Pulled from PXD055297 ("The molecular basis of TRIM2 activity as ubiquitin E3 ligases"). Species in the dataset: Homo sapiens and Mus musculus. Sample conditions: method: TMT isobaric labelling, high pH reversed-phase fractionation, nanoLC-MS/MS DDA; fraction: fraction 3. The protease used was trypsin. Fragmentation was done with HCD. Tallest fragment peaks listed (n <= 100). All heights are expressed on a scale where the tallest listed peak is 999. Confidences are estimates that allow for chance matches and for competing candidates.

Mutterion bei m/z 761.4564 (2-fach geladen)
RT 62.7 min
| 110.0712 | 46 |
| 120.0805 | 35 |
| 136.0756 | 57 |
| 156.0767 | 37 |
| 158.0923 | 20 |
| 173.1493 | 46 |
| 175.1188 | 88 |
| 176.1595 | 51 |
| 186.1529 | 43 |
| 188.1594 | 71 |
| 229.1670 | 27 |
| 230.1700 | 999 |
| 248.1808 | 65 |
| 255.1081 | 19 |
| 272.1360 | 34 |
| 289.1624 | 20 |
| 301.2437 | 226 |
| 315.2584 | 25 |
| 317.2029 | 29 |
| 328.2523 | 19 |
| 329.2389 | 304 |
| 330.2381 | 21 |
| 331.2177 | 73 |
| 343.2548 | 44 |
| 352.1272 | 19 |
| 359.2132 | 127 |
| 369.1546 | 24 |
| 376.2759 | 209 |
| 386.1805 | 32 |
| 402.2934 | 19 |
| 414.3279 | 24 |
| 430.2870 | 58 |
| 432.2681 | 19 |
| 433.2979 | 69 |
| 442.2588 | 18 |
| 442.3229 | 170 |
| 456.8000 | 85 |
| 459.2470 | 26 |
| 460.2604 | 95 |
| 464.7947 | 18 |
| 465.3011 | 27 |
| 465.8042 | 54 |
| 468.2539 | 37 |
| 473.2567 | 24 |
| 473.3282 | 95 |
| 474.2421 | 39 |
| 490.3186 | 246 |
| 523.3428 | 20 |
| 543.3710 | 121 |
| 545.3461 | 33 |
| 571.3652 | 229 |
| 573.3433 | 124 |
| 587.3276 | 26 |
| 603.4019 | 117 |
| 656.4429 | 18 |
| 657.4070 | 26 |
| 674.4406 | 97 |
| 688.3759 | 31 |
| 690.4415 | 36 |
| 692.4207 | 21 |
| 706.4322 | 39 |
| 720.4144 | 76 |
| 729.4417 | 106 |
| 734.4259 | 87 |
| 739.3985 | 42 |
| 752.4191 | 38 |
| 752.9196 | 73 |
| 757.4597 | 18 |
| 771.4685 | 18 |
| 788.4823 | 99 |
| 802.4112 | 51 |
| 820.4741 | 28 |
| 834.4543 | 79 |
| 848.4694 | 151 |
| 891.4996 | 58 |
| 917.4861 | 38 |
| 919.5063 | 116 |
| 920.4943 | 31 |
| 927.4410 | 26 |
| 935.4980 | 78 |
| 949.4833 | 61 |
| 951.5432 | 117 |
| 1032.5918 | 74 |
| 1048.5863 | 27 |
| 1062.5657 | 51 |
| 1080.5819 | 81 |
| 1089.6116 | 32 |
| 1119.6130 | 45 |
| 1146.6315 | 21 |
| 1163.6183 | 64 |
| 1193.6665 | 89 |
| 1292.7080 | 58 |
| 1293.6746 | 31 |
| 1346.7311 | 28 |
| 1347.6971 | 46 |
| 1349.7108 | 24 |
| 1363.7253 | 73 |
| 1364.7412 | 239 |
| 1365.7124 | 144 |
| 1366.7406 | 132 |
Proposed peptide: (+229.16)-VLEYNALGGK(+229.16), 95% / (+229.16)-VLEYNAIGGK(+229.16), 5%
These differ only by I and L, which have the same mass.
PTMs: a TMT 6/10/11-plex tag on the N-terminus and a TMT 6/10/11-plex tag on K10
Chemical formula: C64[13C]8H118N14[15N]2O19
Theoretical neutral mass: 1520.8968 Da
Explained intensity: 51%
Bond coverage: 9 of 9
Order taken from the database: none
Assigned peaks (top candidate): 136.0756 (imm Y) | 230.1700 (intact tag) | 301.2437 (a1) | 329.2389 (b1) | 376.2759 (y1) | 414.3279 (a2) | 433.2979 (y2) | 442.3229 (b2) | 490.3186 (y3) | 543.3710 (a3) | 571.3652 (b3) | 603.4019 (y4) | 657.4070 (y5-NH3) | 674.4406 (y5) | 706.4322 (a4) | 734.4259 (b4) | 788.4823 (y6) | 820.4741 (a5) | 848.4694 (b5) | 919.5063 (b6) | 951.5432 (y7) | 1032.5918 (b7) | 1080.5819 (y8) | 1089.6116 (b8) | 1146.6315 (b9) | 1193.6665 (y9)